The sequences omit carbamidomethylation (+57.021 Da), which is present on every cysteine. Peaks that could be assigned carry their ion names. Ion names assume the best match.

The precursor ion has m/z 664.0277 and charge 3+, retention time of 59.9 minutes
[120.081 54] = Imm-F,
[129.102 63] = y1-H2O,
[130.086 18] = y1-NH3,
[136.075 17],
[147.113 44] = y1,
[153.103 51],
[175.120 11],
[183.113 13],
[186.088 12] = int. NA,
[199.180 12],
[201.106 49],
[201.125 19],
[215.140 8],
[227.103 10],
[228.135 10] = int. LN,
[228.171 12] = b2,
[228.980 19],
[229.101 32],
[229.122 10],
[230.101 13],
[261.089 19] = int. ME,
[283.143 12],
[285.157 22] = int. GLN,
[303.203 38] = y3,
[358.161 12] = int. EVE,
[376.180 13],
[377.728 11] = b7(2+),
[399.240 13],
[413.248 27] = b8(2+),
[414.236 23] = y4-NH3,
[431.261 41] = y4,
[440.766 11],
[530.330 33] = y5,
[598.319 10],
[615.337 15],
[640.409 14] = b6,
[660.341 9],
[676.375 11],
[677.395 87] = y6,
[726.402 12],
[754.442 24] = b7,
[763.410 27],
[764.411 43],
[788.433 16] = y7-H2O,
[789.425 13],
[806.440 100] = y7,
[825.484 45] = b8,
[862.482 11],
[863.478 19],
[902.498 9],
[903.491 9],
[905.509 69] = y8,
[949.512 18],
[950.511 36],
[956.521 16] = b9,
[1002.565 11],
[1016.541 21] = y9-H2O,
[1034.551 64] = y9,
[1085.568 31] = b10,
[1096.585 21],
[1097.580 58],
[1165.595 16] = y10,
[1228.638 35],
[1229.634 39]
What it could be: {"VKELGLNAMEVEFVQGVK": "confident"}
Mods: none; Formula: C89H148N22O27S; Mass error: +0.4 ppm; Cleavages seen: 12 of 17; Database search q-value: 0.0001; Measured neutral mass: 1989.061 Da; Stretches of unproven order: V1-K2, E3-L6, G16-V17

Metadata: Sample details: organism: Metallosphaera javensis; material: whole cells; treatment: none (host monoculture). Peptides were generated by digestion with trypsin. The mass spectrometer used was Orbitrap Exploris 480, with HCD as the fragmentation method.